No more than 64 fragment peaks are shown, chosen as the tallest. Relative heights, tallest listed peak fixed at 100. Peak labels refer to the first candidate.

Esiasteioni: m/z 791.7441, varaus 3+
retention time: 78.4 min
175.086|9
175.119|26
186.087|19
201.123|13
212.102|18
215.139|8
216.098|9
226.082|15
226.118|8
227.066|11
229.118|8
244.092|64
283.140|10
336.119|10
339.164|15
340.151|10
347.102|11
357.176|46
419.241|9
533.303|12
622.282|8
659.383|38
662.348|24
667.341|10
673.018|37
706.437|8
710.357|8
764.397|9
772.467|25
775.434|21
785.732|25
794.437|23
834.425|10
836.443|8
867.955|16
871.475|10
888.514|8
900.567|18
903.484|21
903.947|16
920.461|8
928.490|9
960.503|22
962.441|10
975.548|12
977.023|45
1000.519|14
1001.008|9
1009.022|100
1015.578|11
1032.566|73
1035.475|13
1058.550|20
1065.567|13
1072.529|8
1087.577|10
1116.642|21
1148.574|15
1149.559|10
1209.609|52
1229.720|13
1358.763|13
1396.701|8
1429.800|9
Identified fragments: 1009.02: y19 2+; 244.09: b2; 357.18: b3; 977.02: y19-CH4SO 2+; 659.38: y6; 673.02: y19 3+; 175.12: y1; 785.73: prec-H2O 3+; 772.47: y7; 794.44: y15 2+; 960.50: y18 2+; 1116.64: y10; 186.09: int NA; 212.10: int PN; 900.57: y8; 867.96: y16 2+; 339.16: b3-H2O; 226.08: b2-H2O; 1065.57: y20 2+; 201.12: int SL; 1229.72: y11; 1358.76: y12; 227.07: b2-NH3; 340.15: b3-NH3; 283.14: int PNA; 1429.80: y13; 216.10: a2; 622.28: b6-NH3; 215.14: int LT; 229.12: int DL
Top hit: QDLPNAM(+15.99)SAAELTDKLGLNSLR
P(correct): 99%
Chemical formula: C99H169N29O36S; Theoretical neutral mass: 2372.2006 Da; Explained intensity: 58%; Bonds covered: 13 of 21; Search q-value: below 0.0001; Protein: ADP-ribosylation factor (A0A7M6UCP8); Species: Nasonia vitripennis; Measured neutral mass: 2372.210 Da

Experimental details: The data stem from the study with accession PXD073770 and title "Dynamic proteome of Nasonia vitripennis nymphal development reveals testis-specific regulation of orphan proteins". Species: Nasonia vitripennis. Protein digestion was performed with trypsin. Mass spectrometer: Q Exactive HF.